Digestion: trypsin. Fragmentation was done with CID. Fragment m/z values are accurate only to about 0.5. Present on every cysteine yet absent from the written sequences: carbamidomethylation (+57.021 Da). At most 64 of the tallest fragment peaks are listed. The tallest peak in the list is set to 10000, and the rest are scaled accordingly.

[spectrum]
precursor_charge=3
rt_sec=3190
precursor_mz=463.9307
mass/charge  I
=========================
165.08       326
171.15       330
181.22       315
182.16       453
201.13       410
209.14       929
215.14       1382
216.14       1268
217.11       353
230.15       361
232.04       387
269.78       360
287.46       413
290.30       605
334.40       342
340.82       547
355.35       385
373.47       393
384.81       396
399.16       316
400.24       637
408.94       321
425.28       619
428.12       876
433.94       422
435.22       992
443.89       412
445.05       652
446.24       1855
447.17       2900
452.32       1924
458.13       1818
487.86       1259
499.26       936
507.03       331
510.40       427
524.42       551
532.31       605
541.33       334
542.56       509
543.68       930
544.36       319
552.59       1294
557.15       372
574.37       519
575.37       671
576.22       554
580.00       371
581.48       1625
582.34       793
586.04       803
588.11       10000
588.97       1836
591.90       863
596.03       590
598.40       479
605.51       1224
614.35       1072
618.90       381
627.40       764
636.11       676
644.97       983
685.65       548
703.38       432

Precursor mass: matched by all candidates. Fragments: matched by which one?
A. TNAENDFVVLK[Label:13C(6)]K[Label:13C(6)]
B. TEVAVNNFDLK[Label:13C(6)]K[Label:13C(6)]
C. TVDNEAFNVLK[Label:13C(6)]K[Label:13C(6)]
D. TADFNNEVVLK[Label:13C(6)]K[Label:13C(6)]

It is A, TNAENDFVVLK[Label:13C(6)]K[Label:13C(6)]. Count the b and y ions that match: 12 for A, 8 for B, 6 for C and 8 for D.

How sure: 99%
Peak annotations: 588.11 = y10^2 | 446.24 = b8^2 | 458.13 = p-18^3 | 552.59 = y9^2 or b10^2 | 487.86 = y8^2 | 644.97 = y11^2 or b6 | 499.26 = y4 | 400.24 = y3 | 598.40 = y5